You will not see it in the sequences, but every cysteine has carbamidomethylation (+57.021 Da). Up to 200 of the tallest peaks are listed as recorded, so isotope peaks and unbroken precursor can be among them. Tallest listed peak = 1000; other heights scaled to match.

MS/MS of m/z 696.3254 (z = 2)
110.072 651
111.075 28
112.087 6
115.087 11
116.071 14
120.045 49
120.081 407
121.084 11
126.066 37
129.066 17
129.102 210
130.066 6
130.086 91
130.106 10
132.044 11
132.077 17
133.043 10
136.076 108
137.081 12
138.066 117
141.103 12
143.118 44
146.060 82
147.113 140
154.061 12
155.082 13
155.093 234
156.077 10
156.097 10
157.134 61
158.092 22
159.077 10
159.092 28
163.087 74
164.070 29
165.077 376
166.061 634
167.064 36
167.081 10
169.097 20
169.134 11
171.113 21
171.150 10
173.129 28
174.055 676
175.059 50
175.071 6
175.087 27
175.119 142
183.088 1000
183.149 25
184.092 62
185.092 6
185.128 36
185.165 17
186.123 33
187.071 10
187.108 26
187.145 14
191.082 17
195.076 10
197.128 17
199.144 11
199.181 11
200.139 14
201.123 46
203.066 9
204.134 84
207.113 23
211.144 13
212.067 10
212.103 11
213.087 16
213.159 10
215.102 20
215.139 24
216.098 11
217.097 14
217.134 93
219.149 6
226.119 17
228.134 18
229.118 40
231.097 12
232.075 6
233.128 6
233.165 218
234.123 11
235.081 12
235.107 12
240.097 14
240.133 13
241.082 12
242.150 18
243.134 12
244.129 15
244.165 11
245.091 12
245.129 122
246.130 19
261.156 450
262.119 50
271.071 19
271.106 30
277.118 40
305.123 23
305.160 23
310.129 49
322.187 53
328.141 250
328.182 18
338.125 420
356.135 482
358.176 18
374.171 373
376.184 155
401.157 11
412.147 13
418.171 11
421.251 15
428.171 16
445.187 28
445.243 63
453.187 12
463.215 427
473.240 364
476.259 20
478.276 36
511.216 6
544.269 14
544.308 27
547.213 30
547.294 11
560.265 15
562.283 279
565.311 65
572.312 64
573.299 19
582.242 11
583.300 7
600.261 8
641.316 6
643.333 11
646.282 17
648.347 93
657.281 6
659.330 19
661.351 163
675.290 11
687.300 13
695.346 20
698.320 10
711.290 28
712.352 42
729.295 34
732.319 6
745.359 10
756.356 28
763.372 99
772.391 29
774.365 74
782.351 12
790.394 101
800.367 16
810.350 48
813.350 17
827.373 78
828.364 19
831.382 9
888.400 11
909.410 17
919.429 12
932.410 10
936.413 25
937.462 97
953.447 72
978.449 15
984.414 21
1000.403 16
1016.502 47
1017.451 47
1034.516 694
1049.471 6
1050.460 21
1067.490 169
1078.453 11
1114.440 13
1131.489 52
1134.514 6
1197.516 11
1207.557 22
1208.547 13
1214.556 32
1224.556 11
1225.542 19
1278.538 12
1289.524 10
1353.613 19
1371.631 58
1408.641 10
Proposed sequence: IFNW(kyn)DM(ox)SGVFR
Confidence: tentative, 40%
Other possibilities: anything else - tentative, 60%
Fragment ions: 112.087: R-NH3 immonium | 120.081: F immonium | 121.084: F immonium isotope | 158.092: y1-NH3 | 159.092: W immonium | 175.119: y1 | 233.165: a2 | 261.156: b2 | 305.160: y2-NH3 | 322.187: y2 | 358.176: b3-NH3 | 421.251: y3 | 478.276: y4 | 547.294: y5-H2O | 565.311: y5 | 648.347: y6-CH4SO | 712.352: y6 | 763.372: y7-CH4SO | 810.350: y7-NH3 | 827.373: y7 | 953.447: y8-CH4SO | 1000.403: y8-NH3 | 1017.451: y8 | 1067.490: y9-CH4SO | 1131.489: y9 | 1214.556: y10-CH4SO | 1278.538: y10

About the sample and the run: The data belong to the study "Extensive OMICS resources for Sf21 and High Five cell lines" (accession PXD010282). The study covers Spodoptera frugiperda and Trichoplusia ni. Sample details: strain: Sf21; material: cells; extract: tryptic peptides, high pH reversed-phase prefractionated; method: MaxQuant Andromeda peak list, HCD FTMS. Enzyme used for proteolysis: trypsin. Processing: isotope clusters collapsed and converted to charge 1; other peaks left as measured.